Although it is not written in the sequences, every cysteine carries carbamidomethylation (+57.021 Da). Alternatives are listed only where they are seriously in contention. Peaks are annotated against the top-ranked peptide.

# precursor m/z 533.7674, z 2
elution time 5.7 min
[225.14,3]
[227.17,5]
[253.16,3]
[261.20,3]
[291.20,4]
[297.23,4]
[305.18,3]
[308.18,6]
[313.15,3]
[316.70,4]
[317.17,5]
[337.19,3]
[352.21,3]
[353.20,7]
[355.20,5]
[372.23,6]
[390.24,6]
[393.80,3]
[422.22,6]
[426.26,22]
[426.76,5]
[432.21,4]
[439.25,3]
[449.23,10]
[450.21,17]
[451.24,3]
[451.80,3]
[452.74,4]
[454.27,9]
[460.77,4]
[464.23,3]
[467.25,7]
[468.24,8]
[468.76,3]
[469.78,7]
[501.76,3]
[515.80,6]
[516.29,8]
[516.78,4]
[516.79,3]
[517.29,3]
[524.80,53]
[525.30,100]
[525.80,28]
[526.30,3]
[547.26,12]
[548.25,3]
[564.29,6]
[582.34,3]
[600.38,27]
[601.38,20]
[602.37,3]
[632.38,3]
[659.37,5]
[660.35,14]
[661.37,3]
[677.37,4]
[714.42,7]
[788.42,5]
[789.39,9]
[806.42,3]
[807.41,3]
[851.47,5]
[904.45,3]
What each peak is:
261.20,y2+ +NK
390.24,y3+ +E
600.38,y5+ +PI
714.42,y6+ +N
851.47,y7+ +H
426.26,y7++
353.20,b3+ +QSH
467.25,b4+ +N
564.29,b5+ +P
677.37,b6+ +I
806.42,b7+ +E
372.23,y3-H2O+
582.34,y5-H2O+
449.23,b4-H2O+
450.21,b4-NH3+
547.26,b5-NH3+
659.37,b6-H2O+
660.35,b6-NH3+
788.42,b7-H2O+
789.39,b7-NH3+
439.25,a4+
524.80,parent-H2O++
451.24,b4-NH3+ iso1
548.25,b5-NH3+ iso1
661.37,b6-NH3+ iso1
ID: QSHNPIENK
Probability: 0.99
Molecular formula: C44H71N15O16 | Calculated mass: 1065.5203 Da | Precursor mass error: -0.1 ppm | Source protein: Glucose-6-phosphate isomerase (PGI1, P12709) | Measured neutral mass: 1065.520 Da | Peptide ends: one end was not made by the enzyme | Stretches of unproven order: Q1-S2, N8-K9

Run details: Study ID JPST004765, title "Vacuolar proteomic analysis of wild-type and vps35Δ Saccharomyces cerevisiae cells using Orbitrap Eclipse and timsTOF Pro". The sample was taken from Saccharomyces cerevisiae. Experimental condition: strain: BY4741; material: isolated vacuoles; genotype: wild type; time: stationary phase. The proteins underwent trypsin digestion. Expect fragment mass errors of up to 0.5 m/z.